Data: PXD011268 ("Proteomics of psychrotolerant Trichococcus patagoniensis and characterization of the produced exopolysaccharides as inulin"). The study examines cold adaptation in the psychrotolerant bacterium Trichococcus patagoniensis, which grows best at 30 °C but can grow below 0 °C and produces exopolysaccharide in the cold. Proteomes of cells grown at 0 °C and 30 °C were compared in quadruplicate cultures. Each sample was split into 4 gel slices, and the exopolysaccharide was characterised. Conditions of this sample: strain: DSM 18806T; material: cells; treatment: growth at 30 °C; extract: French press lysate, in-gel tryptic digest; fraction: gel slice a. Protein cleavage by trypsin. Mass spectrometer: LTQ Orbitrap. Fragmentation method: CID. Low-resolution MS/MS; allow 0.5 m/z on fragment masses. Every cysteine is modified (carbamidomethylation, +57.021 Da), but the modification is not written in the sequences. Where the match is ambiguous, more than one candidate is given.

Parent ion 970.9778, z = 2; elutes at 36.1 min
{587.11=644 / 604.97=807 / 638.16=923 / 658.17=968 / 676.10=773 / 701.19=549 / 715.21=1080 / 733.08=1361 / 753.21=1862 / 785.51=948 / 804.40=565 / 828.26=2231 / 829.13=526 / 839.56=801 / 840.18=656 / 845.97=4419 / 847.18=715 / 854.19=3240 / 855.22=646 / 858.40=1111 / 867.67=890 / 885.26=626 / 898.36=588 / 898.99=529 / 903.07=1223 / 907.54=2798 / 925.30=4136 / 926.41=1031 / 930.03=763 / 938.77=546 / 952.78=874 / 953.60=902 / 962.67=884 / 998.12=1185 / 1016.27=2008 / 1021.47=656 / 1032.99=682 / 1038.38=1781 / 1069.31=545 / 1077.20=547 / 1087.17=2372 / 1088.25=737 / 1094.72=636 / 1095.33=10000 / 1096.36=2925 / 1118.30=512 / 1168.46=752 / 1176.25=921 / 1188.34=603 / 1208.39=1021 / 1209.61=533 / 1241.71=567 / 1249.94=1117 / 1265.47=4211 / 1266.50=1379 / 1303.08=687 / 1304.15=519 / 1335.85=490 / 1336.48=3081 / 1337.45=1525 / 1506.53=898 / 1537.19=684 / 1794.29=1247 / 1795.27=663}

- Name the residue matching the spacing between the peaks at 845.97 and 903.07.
  A difference of 57.10 is observed; it matches glycine (G), residue mass 57.02.

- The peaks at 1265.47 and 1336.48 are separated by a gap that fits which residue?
  The gap equals 71.01 and corresponds to alanine (A), which has a residue mass of 71.04.

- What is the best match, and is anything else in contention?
  * MMATGIAGIGLATDSM(ox)SAVK - 99%

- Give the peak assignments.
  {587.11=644 b6-H2O+ / 604.97=807 b6+ / 638.16=923 y6+ / 658.17=968 b7-H2O+ / 676.10=773 b7+ / 701.19=549 ? / 715.21=1080 b8-H2O+ / 733.08=1361 b8+ / 753.21=1862 y7+ / 785.51=948 ? / 804.40=565 y17++ / 828.26=2231 b9-H2O+ / 829.13=526 b9-H2O+ isotope / 839.56=801 ? / 840.18=656 ? / 845.97=4419 b9+ / 847.18=715 ? / 854.19=3240 y8+ / 855.22=646 y8+ isotope / 858.40=1111 ? / 867.67=890 ? / 885.26=626 b10-H2O+ / 898.36=588 ? / 898.99=529 ? / 903.07=1223 b10+ / 907.54=2798 ? / 925.30=4136 y9+ / 926.41=1031 y9+ isotope / 930.03=763 ? / 938.77=546 ? / 952.78=874 ? / 953.60=902 ? / 962.67=884 p-NH3++ / 998.12=1185 ? / 1016.27=2008 b11+ / 1021.47=656 ? / 1032.99=682 ? / 1038.38=1781 y10+ / 1069.31=545 b12-H2O+ / 1077.20=547 y11-H2O+ / 1087.17=2372 b12+ / 1088.25=737 b12+ isotope / 1094.72=636 ? / 1095.33=10000 y11+ / 1096.36=2925 y11+ isotope / 1118.30=512 ? / 1168.46=752 ? / 1176.25=921 ? / 1188.34=603 b13+ / 1208.39=1021 y12+ / 1209.61=533 ? / 1241.71=567 ? / 1249.94=1117 ? / 1265.47=4211 y13+ / 1266.50=1379 y13+ isotope / 1303.08=687 ? / 1304.15=519 ? / 1335.85=490 ? / 1336.48=3081 y14+ / 1337.45=1525 y14+ isotope / 1506.53=898 y16+ / 1537.19=684 ? / 1794.29=1247 ? / 1795.27=663 ?}

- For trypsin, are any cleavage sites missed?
  No missed cleavages.